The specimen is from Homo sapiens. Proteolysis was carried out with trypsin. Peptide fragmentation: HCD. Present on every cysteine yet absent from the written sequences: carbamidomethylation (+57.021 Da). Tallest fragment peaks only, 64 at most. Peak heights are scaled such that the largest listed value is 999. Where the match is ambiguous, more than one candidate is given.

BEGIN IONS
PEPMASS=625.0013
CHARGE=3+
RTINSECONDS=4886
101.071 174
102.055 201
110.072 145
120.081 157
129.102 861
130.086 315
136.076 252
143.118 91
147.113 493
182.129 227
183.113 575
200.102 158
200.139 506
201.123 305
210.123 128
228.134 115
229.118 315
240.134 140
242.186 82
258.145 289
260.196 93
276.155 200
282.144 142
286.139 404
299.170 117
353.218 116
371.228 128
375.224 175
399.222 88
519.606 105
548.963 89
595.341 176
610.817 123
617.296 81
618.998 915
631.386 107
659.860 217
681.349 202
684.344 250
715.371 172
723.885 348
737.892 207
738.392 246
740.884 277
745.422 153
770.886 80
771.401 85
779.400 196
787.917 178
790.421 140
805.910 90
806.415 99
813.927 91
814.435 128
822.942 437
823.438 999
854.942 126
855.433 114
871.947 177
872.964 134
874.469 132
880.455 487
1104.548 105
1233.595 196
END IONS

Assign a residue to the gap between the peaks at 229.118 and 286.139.
The peaks are 57.021 apart, matching glycine (G) with residue mass 57.021.

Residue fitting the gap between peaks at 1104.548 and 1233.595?
The two peaks differ by 129.047; this matches glutamate (E), residue mass 129.043.

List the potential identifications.
#1 LDGLIKETEENENKIK | 0.99

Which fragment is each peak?
prec-H2O³⁺ (618.998); y1-H2O (129.102); y1 (147.113); y15²⁺ (880.455); y14²⁺ (822.942); b3 (286.139); b2 (229.118); y1-NH3 (130.086); a2 (201.123); a3 (258.145); y12²⁺ iso1 (738.392); y12²⁺ (737.892); y11²⁺ (681.349); imm(E) (102.055); y10 (1233.595); y15-NH3²⁺ (871.947); y6 (745.422); y7 (874.469); a4 (371.228); y14-NH3²⁺ (814.435); b15-H2O²⁺ (854.942); b15-NH3²⁺ (855.433); y9 (1104.548); y2 (260.196); y14³⁺ (548.963); b4 (399.222); y2-H2O (242.186); y10²⁺ (617.296)